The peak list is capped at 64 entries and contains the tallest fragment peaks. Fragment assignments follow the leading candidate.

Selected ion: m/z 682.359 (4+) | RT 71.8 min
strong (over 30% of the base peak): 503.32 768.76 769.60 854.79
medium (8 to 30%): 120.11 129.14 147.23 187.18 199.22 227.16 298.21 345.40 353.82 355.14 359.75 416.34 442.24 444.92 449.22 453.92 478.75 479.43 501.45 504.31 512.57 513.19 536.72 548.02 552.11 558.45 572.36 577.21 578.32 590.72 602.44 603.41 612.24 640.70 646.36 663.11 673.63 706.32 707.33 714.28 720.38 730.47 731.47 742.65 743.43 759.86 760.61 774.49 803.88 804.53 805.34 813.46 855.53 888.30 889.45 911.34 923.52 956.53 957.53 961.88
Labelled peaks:
768.76: y14²⁺
854.79: y16²⁺
503.32: y4-H2O
706.32: b5
855.53: b15²⁺
577.21: b4
730.47: b13²⁺
646.36: y6-NH3
504.31: y4-H2O 13C
961.88: y18²⁺
120.11: immonium F
449.22: b3
911.34: y17²⁺
663.11: y12²⁺
888.30: b7-H2O
129.14: y1-H2O
147.23: y1
803.88: y15²⁺
Call: [+42.0106]-MFQQEVTITAPNGLHTRPAAQFVK (0.99)
Molecular formula: C122H192N34O35S
Calculated monoisotopic mass: 2725.4010 Da
Explained intensity: 40%
Cleavages seen: 12 of 23
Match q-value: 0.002
Neutral mass: 2725.407 Da
Order not fixed by the main ion series: M1-Q3, P11-N12, L14-H15, T16-V23

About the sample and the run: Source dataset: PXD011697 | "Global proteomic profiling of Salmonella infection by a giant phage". The sample: organism: Salmonella enterica serovar Typhimurium; material: cells; medium: M9CA medium with glucose. The digest was prepared with trypsin. Instrument = Orbitrap Fusion Lumos. Fragments were measured at unit resolution, so match them within 0.5 m/z.